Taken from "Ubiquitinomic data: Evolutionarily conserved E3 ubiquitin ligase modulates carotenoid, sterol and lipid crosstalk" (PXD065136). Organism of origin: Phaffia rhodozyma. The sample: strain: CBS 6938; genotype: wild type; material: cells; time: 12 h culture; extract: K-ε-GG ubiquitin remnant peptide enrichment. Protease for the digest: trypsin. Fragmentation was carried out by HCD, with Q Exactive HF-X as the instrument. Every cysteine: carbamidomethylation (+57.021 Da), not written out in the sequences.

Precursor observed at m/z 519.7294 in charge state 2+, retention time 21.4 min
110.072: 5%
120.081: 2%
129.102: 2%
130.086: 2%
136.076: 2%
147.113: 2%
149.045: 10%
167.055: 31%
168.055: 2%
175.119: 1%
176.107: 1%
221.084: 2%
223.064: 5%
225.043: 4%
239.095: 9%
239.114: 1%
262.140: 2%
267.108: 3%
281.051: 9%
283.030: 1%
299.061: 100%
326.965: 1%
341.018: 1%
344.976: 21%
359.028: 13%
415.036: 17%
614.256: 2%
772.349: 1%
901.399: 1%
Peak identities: 110.07 [immonium H]; 267.11 [b2]; 129.10 [y1-H2O]; 147.11 [y1]; 120.08 [immonium F]; 262.14 [y2]; 136.08 [immonium Y]; 614.26 [b5]; 130.09 [y1-NH3]; 772.35 [y6]; 901.40 [y7]; 239.11 [a2]
Candidate sequences:
- HEFEAYDK, highly likely, 90%
Formula: C47H63N11O16
Calculated mass: 1037.4454 Da
Mass error: -1.1 ppm
Bonds covered: 5 of 7
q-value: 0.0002
From protein: Phosphomannomutase (A0A0F7SI10)
Taxon: Phaffia rhodozyma
Precursor neutral mass: 1037.444 Da